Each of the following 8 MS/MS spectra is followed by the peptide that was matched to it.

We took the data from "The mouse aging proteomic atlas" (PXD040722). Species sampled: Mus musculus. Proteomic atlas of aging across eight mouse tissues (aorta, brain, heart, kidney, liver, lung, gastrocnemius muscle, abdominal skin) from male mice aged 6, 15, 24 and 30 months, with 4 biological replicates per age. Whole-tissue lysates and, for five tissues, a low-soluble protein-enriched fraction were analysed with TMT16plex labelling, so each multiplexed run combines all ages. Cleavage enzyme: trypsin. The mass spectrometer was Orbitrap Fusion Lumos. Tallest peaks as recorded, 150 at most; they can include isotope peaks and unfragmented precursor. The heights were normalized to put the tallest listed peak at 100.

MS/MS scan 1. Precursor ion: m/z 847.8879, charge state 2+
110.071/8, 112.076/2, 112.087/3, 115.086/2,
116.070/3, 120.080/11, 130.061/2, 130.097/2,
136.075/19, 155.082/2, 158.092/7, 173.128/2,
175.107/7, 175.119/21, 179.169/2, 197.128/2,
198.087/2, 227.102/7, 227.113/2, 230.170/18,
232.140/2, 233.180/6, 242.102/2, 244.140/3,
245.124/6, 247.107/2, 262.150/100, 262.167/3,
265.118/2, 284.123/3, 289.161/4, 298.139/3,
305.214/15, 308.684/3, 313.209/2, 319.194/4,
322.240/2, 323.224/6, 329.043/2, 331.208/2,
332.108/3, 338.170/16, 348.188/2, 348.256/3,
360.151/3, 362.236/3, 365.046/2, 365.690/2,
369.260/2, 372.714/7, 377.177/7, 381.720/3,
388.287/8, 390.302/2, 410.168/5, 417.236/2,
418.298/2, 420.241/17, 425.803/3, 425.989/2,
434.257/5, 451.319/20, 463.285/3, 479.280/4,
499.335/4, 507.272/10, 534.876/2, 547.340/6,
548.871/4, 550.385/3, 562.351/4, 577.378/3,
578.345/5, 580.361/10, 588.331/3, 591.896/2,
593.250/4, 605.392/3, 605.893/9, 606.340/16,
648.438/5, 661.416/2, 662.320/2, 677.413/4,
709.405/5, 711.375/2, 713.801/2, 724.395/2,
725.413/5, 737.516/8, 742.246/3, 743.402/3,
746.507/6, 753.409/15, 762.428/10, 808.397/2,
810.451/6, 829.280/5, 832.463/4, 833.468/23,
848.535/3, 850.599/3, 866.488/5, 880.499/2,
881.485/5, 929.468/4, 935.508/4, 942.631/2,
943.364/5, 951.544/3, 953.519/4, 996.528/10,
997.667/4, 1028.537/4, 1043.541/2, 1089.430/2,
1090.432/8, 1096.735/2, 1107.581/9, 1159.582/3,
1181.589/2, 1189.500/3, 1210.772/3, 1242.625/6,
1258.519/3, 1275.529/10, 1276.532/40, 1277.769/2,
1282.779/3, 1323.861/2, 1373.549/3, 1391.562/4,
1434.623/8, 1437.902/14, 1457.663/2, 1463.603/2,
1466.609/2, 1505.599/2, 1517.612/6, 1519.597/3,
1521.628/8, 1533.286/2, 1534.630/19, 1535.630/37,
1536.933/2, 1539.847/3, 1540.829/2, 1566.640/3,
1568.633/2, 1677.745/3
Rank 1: [+304.2071]-DSVFLSC[+45.9877]SEDSR
Certainty: probable
Alternative assignments: -
From protein: Methylosome protein WDR77 (Wdr77, Q99J09)
Residues: 180-191
Explained peaks: imm. R-NH3 112.087, imm. F 120.080, y1-NH3 158.092, y1 175.119, y2-H2O 244.140, y2-NH3 245.124, y2 262.150, whole tag 305.214, int SED 332.108, int FLS 348.188, y3-NH3 360.151, y3 377.177, b1 420.241, a2 479.280, b2 507.272, a3 578.345, b3-H2O 588.331, y5 593.250, b3 606.340, a4 725.413, y6 742.246, b4 753.409, y7 829.280, b5 866.488, b6-H2O 935.508, b6 953.519, y9 1089.430, y11 1275.529

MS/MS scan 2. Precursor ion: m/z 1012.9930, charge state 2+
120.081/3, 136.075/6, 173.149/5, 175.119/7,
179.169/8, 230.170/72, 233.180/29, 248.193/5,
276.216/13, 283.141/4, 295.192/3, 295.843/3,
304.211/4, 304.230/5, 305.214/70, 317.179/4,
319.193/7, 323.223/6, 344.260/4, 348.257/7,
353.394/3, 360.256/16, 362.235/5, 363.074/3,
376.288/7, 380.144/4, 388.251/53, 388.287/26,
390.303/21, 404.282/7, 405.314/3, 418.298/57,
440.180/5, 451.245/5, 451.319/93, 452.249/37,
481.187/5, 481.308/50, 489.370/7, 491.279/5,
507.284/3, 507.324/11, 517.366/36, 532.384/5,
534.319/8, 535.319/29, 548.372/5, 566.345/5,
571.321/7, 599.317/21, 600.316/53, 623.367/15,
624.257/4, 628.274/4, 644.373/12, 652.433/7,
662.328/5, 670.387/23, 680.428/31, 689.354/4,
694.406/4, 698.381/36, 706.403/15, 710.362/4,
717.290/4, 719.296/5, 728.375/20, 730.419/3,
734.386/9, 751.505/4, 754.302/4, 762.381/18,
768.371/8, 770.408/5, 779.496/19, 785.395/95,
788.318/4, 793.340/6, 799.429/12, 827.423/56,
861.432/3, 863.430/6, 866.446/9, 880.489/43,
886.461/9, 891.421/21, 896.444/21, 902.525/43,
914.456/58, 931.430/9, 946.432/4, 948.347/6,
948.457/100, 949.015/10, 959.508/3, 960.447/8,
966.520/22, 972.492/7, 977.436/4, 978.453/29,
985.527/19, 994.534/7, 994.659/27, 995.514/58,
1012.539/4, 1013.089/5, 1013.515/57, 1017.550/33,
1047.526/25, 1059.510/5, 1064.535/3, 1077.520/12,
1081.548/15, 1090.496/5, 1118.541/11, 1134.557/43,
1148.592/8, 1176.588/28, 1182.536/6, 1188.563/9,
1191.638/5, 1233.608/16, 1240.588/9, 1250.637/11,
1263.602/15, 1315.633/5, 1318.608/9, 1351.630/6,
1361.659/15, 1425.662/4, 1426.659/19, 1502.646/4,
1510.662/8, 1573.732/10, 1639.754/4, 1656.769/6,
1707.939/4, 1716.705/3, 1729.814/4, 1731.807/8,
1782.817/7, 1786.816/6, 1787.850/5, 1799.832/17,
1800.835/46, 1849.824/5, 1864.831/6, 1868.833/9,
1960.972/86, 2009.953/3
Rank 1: [+304.2071]-M[+15.9949]FYESVYGQC[+45.9877]K[+304.2071]
Certainty: probable
Alternative assignments: -
From protein: Fetuin-B (Fetub, Q9QXC1)
Residues: 111-121
Explained peaks: imm. F 120.081, imm. Y 136.075, whole tag 305.214, int YES 380.144, int FYE 440.180, y1 451.319, b1 452.249, b2-CH4SO 535.319, a2 571.321, b2 599.317, y2 600.316, b3-CH4SO 698.381, y3-H2O 710.362, y3 728.375, a3 734.386, b3 762.381, y4-NH3 768.371, y4 785.395, b4-CH4SO 827.423, a4 863.430, b4 891.421, b5-CH4SO 914.456, y5-NH3 931.430, y5 948.457, b5-H2O 960.447, b5 978.453, y6 1047.526, b6-H2O 1059.510, b6 1077.520, y7 1134.557, b7-CH4SO 1176.588, b8-CH4SO 1233.608, b7 1240.588, y8 1263.602, b9-CH4SO 1361.659, b9 1425.662, y9 1426.659, b10-CH4SO 1510.662, y10 1573.732

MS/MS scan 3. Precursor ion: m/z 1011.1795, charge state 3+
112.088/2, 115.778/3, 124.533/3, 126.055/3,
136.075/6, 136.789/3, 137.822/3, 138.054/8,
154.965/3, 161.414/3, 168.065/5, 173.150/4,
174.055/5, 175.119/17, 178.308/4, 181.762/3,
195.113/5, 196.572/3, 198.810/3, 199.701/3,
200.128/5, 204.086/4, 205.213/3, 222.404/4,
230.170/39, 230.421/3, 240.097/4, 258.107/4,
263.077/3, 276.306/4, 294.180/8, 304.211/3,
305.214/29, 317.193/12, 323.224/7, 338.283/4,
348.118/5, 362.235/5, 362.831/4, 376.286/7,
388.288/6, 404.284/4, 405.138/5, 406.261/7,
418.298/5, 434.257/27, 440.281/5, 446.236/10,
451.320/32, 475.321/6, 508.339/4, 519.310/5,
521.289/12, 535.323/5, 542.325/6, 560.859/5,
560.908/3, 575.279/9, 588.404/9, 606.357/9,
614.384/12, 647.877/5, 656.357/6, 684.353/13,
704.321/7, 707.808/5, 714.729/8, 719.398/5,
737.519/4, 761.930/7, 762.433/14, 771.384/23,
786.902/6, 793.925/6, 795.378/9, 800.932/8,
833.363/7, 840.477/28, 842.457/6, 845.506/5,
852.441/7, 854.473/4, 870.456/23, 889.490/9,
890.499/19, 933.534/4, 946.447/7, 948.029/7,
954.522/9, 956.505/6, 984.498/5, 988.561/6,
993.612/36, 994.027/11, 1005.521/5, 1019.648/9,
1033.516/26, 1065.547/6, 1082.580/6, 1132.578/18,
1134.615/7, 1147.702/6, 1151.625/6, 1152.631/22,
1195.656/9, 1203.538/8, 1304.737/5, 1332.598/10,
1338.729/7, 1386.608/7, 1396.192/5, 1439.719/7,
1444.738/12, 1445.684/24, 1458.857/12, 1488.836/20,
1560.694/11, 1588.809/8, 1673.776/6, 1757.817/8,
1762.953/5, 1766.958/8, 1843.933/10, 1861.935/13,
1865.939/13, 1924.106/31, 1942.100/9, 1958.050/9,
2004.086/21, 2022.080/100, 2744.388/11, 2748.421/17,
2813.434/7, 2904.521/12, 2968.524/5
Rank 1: [TMTpro]-K[TMTpro]M[Oxidation]AQQM[Oxidation]LDLEEQLEEEEAAR
Certainty: probable
Alternative assignments: -
Chemical formula: C114[13C]14H213N29[15N]4O46S2
Explained intensity: 24%
From protein: Myosin-11 (Myh11, O08638)
Residues: 947-966
Explained peaks: imm. R-NH3 112.088, y1 175.119, whole tag 305.214, y3 317.193, y4 446.236, b4^2 542.325, y5 575.279, b5^2 606.357, y6 704.321, b1 737.519, b8^2 793.925, y7 833.363, y8 946.447, b4-CH4SO 1019.648, b5-CH4SO 1147.702, y10 1203.538, y11 1332.598, y12 1445.684, y13 1560.694, y14 1673.776, b11 1958.050, b12-CH4SO 2022.080

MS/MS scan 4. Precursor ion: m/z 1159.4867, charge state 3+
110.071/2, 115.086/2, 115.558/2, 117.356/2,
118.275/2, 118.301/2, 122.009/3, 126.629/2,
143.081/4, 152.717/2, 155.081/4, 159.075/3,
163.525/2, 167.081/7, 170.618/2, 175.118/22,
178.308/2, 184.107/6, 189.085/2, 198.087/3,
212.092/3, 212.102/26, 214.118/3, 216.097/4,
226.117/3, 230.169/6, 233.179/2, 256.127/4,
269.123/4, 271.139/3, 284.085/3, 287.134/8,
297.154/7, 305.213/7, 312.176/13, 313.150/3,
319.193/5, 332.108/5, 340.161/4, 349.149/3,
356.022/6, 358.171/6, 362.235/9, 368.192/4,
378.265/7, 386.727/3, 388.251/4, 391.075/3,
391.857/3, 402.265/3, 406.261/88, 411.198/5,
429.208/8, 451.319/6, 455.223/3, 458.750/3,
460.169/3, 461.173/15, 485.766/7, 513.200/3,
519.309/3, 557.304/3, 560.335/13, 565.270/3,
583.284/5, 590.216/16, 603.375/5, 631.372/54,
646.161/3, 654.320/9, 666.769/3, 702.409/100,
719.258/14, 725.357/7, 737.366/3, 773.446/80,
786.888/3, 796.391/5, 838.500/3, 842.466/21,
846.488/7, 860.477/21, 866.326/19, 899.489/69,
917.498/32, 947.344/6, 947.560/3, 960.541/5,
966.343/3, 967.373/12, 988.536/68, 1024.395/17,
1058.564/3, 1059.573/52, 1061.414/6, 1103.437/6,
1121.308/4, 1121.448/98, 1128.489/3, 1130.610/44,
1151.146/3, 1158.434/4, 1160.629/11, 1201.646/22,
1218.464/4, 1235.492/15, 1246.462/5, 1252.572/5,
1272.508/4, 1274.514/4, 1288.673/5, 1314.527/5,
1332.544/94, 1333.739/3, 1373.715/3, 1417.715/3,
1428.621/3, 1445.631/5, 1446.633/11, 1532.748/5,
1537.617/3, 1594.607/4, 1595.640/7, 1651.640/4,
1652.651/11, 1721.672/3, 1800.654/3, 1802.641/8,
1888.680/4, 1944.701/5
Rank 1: [+304.2071]-TPGAAASGAAAASEDGSC[+45.9877]GC[+45.9877]LPNPGTFEEC[+45.9877]HR
Certainty: probable
Alternative assignments: -
From protein: Mitochondrial import receptor subunit TOM40 homolog (Tomm40, Q9QYA2)
Residues: 57-88
Explained peaks: imm. H 110.071, int AA-CO 115.086, int AA 143.081, int PG 155.081, int AS 159.075, y1 175.118, int PN-CO 184.107, int ASG-H2O 198.087, int PN 212.102, int AAA 214.118, int ASG 216.097, int PGA 226.117, int PGT 256.127, int NPG 269.123, int GAAA 271.139, int AASG 287.134, int PGAA 297.154, whole tag 305.213, y2 312.176, int SED 332.108, int C[+45.9877]GC[+45.9877] 356.022, int PGAAA 368.192, a1 378.265, b1 406.261, int PGAAAS 455.223, y3 461.173, b3 560.335, y4 590.216, a4 603.375, b4 631.372, y11^2 666.769, b5 702.409, y5 719.258, b6 773.446, b7-H2O 842.466, b7 860.477, y6 866.326, b8-H2O 899.489, b8 917.498, a9 960.541, y7 967.373, b9 988.536, y8 1024.395, b10 1059.573, y9-H2O 1103.437, y9 1121.448, b11 1130.610, b12 1201.646, y10-NH3 1218.464, y10 1235.492, b13 1288.673, y11-H2O 1314.527, y11 1332.544, b14 1417.715, y12 1445.631, b15 1532.748, y14 1651.640, y15 1800.654, y17 1944.701

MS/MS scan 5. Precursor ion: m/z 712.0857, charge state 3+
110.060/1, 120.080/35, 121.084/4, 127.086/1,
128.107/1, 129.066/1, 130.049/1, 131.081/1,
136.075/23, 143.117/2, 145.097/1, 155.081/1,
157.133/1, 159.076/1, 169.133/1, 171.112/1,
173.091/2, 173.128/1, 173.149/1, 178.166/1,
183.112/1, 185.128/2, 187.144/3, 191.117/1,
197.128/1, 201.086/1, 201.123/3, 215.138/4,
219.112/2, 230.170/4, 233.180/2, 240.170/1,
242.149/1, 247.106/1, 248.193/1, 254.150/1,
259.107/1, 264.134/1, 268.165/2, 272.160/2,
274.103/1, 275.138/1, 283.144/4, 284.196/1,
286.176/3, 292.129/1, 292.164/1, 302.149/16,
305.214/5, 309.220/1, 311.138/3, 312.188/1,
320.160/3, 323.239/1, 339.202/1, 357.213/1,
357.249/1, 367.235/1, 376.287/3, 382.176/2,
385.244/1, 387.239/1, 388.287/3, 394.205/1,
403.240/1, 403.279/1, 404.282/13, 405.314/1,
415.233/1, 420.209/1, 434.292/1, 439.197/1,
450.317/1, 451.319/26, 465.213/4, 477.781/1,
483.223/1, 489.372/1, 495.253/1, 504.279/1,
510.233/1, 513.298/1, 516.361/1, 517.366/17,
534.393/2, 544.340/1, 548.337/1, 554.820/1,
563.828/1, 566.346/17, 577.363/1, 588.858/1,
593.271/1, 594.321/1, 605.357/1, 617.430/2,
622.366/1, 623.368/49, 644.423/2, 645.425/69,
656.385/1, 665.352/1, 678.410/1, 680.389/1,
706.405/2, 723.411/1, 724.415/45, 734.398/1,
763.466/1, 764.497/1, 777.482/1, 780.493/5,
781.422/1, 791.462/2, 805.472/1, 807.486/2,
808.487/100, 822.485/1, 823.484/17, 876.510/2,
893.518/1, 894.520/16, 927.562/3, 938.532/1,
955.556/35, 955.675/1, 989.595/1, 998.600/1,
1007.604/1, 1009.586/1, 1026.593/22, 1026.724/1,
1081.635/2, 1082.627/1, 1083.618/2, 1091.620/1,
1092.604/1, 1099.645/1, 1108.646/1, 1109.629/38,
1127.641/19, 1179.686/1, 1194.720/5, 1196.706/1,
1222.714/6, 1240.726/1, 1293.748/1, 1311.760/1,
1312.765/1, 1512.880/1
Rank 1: [TMTpro]-VIQYFATIAVTGDK[TMTpro]
Certainty: confident
Alternative assignments: -
Chemical formula: C87[13C]14H162N18[15N]4O27
Explained intensity: 92%
Explained peaks: imm. F 120.080, imm. F+i 121.084, int TG-CO 131.081, imm. Y 136.075, int AV-CO 143.117, int AT-CO 145.097, int AT-H2O 155.081, int IA-CO 157.133, int TG 159.076, int AV 171.112, int AT 173.091, int VT-CO 173.128, int VT-H2O 183.112, int IA 185.128, int TI-CO 187.144, int FA-CO 191.117, int TI-H2O 197.128, int VT 201.123, int TI 215.138, int FA 219.112, int IQ 242.149, int AVT-H2O 254.150, int QY-CO 264.134, int ATI-H2O 268.165, int AVT 272.160, int TGD 274.103, int YF-CO 283.144, int IAV 284.196, int ATI 286.176, int QY 292.129, int FAT-H2O 302.149, whole tag 305.214, int YF 311.138, y3^2 312.188, int FAT 320.160, int ATIA 357.213, a1 376.287, int YFA 382.176, int TIAV 385.244, y5-H2O^2 403.240, b1 404.282, y1-NH3 434.292, int QYF 439.197, y1 451.319, int YFAT 483.223, a2 489.372, int QYFA 510.233, b2 517.366, y2-H2O 548.337, y2 566.346, y3-H2O 605.357, a3 617.430, y3 623.368, b3 645.425, p-NH3^3 706.405, y4 724.415, a4 780.493, b4-NH3 791.462, y5-H2O 805.472, b4 808.487, y5 823.484, y6-H2O 876.510, y6 894.520, a5 927.562, b5-NH3 938.532, b5 955.556, y7-H2O 989.595, a6 998.600, y7 1007.604, b6 1026.593, y8-NH3 1091.620, a7 1099.645, y8 1108.646, b7-H2O 1109.629, b7 1127.641, y9 1179.686, b8-H2O 1222.714, b8 1240.726, b9-H2O 1293.748, b9 1311.760, b9+i 1312.765

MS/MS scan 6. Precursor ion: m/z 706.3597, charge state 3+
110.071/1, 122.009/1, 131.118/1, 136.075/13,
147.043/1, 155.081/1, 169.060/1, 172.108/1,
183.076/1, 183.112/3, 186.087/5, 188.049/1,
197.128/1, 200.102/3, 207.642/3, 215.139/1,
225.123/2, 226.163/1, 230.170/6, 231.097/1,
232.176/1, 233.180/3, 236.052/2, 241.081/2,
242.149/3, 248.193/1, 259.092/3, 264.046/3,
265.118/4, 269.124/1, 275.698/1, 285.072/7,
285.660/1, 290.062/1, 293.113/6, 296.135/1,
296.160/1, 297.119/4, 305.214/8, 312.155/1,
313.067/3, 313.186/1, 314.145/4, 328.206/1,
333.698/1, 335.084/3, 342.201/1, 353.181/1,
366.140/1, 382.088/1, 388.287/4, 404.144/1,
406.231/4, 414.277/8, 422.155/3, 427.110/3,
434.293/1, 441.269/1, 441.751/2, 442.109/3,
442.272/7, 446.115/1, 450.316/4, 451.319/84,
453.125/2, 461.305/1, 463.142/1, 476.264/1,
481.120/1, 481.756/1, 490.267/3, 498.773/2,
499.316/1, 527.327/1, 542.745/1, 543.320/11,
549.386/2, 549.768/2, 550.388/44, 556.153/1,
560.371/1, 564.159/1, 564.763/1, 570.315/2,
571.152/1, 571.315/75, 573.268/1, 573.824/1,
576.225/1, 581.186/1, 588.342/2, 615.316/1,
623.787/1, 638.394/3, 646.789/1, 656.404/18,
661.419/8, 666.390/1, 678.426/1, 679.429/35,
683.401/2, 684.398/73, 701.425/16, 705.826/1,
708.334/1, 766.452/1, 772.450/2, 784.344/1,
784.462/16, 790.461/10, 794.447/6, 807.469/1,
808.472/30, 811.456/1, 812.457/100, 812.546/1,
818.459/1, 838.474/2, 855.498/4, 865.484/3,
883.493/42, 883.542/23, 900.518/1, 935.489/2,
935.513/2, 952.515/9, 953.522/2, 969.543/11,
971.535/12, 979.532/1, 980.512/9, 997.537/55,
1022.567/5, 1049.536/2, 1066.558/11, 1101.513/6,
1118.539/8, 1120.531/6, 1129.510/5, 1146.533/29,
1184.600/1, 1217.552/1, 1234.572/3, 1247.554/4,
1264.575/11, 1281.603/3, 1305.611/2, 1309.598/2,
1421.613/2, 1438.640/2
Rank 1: [+304.2071]-HELQANC[+45.9877]YEEVK[+304.2071]
Certainty: probable
Alternative assignments: -
From protein: Cofilin-1 (Cfl1, P18760)
Residues: 133-144
Explained peaks: imm. H 110.071, imm. Y 136.075, int QA-CO 172.108, int AN 186.087, int QA 200.102, y1^2 226.163, int EE-CO 231.097, int NC[+45.9877]-CO 236.052, int EE-H2O 241.081, int LQ 242.149, int EE 259.092, int NC[+45.9877] 264.046, int YE-CO 265.118, y2^2 275.698, int C[+45.9877]Y-CO 285.072, int YE 293.113, whole tag 305.214, int C[+45.9877]Y 313.067, int LQA 313.186, int QAN 314.145, b3-H2O^2 333.698, int ANC[+45.9877] 335.084, int YEE-H2O 404.144, a1 414.277, int YEE 422.155, int NC[+45.9877]Y 427.110, y1-NH3 434.293, int C[+45.9877]YE 442.109, b1 442.272, y1 451.319, int QANC[+45.9877] 463.142, b6-H2O^2 490.267, a2 543.320, y2 550.388, int NC[+45.9877]YE 556.153, b7-H2O^2 564.763, int C[+45.9877]YEE 571.152, b2 571.315, b8-NH3^2 646.789, a3 656.404, y3-H2O 661.419, b3-H2O 666.390, y3 679.429, b3 684.398, y9-H2O^2 708.334, b10^2 784.344, a4 784.462, y4-H2O 790.461, b4-H2O 794.447, y4 808.472, b4 812.457, a5 855.498, b5-H2O 865.484, b5 883.493, a6 969.543, y5 971.535, b6-H2O 979.532, b6-NH3 980.512, b6 997.537, a7 1118.539, y6 1120.531, b7-NH3 1129.510, b7 1146.533, y7-NH3 1217.552, y7 1234.572, a8 1281.603, y8 1305.611, b8 1309.598, b9-NH3 1421.613, b9 1438.640

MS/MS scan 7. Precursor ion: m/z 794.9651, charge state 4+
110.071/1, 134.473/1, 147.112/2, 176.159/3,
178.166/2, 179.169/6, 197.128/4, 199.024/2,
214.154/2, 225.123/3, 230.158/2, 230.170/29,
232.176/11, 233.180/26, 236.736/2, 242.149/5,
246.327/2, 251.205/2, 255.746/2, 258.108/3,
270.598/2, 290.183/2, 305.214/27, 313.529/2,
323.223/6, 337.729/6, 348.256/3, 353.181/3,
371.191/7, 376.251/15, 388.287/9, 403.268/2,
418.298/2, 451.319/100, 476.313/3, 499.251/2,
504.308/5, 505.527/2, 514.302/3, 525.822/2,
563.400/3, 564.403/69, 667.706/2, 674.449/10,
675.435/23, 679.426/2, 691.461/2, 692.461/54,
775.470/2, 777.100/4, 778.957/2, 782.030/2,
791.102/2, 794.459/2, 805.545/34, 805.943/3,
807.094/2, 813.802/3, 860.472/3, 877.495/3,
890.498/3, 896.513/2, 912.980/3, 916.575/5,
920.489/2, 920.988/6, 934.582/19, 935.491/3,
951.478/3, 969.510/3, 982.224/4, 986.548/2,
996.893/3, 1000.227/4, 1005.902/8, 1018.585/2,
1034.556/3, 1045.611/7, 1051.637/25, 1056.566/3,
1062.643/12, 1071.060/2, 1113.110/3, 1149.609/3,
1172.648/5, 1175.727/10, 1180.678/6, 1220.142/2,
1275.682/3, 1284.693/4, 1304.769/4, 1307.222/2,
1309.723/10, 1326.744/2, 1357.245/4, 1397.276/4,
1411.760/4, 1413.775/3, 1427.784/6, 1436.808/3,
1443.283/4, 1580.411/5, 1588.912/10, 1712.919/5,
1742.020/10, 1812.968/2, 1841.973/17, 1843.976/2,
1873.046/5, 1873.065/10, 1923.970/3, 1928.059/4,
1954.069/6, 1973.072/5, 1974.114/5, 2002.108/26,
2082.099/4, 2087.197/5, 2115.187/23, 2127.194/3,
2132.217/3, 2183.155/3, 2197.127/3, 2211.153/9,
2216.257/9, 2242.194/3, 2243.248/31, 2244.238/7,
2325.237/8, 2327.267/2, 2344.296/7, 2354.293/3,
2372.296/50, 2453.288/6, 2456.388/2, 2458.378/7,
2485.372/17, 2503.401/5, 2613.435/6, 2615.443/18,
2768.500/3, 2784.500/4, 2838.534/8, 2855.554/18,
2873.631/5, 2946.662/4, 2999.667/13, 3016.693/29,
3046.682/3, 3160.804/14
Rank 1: [TMTpro]-AQK[TMTpro]DEEK[TMTpro]MEIQEIQLK[TMTpro]
Certainty: confident
Alternative assignments: -
Chemical formula: C115[13C]28H242N26[15N]8O42S
Explained intensity: 56%
From protein: Tropomyosin alpha-1 chain (Tpm1, P58771)
Residues: 134-149
Explained peaks: int IQ-CO 214.154, int IQ 242.149, int QE 258.108, whole tag 305.214, a1 348.256, int EIQ-H2O 353.181, int EIQ 371.191, b1 376.251, y1 451.319, a2 476.313, int QEIQ 499.251, b2 504.308, y2 564.403, y3-H2O 674.449, y3-NH3 675.435, y3 692.461, y4 805.545, y5-H2O 916.575, y5 934.582, y6-NH3 1045.611, b4 1051.637, y6 1062.643, y7 1175.727, b5 1180.678, y8 1304.769, b14^2 1307.222, b6 1309.723, p^2 1588.912, b7 1742.020, b8 1873.065, a9 1974.114, b9 2002.108, a10 2087.197, b10 2115.187, b11 2243.248, b11+i 2244.238, a12 2344.296, b12-H2O 2354.293, b12 2372.296, b13 2485.372, b14 2613.435

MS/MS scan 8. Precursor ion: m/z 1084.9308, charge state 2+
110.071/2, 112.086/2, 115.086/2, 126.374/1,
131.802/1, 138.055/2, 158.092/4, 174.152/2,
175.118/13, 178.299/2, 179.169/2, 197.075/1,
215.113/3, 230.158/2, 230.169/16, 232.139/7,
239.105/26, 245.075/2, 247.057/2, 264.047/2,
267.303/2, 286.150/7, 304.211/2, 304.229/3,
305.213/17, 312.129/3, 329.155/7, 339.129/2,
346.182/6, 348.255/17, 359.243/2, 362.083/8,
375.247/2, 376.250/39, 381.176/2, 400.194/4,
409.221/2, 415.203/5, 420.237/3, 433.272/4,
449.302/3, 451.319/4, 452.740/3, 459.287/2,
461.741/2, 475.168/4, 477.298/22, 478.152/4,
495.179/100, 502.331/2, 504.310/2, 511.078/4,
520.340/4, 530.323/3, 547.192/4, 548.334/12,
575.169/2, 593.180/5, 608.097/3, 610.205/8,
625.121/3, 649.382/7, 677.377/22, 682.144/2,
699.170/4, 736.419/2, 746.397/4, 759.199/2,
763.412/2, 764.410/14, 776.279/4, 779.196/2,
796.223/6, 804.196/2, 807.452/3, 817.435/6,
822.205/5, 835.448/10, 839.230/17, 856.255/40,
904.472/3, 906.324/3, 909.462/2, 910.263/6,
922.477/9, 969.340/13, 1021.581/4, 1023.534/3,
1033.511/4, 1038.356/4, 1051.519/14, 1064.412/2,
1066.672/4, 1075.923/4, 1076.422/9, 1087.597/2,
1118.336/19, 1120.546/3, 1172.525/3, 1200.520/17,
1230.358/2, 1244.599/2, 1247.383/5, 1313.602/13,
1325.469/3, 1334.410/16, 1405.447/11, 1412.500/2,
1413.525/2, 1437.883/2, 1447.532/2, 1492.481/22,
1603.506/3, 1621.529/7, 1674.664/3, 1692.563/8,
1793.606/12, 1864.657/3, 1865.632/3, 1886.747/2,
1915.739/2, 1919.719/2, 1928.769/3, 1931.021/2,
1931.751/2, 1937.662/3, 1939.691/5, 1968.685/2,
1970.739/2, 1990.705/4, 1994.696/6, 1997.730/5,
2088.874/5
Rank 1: [+304.2071]-ATAESASEC[+45.9877]LPC[+45.9877]DC[+45.9877]NGR
Certainty: probable
Alternative assignments: -
From protein: Laminin subunit gamma-1 (Lamc1, F8VQJ3)
Residues: 329-345
Explained peaks: imm. R-NH3 112.086, y1-NH3 158.092, y1 175.118, y2-NH3 215.113, y2 232.139, int PC[+45.9877] 247.057, int C[+45.9877]N 264.047, whole tag 305.213, y3-NH3 329.155, y3 346.182, a1 348.255, int PC[+45.9877]D 362.083, b1 376.250, a2 449.302, b2-H2O 459.287, int LPC[+45.9877]D 475.168, b2 477.298, y4-NH3 478.152, y4 495.179, int PC[+45.9877]DC[+45.9877] 511.078, a3 520.340, b3-H2O 530.323, b3 548.334, y5-NH3 593.180, y5 610.205, int PC[+45.9877]DC[+45.9877]N 625.121, a4 649.382, b4 677.377, int PC[+45.9877]DC[+45.9877]NG 682.144, a5 736.419, b5-H2O 746.397, y6 759.199, b5 764.410, a6 807.452, b6-H2O 817.435, b6 835.448, y7-NH3 839.230, y7 856.255, b7-H2O 904.472, b7 922.477, y8 969.340, b8-H2O 1033.511, b8 1051.519, p-H2O^2 1075.923, p-NH3^2 1076.422, y9 1118.336, a9 1172.525, b9 1200.520, y10-NH3 1230.358, y10 1247.383, b10 1313.602, y11 1334.410, y12 1405.447, y13 1492.481, y14-H2O 1603.506, y14 1621.529, b13 1674.664, y15 1692.563, y16 1793.606, b15-H2O 1919.719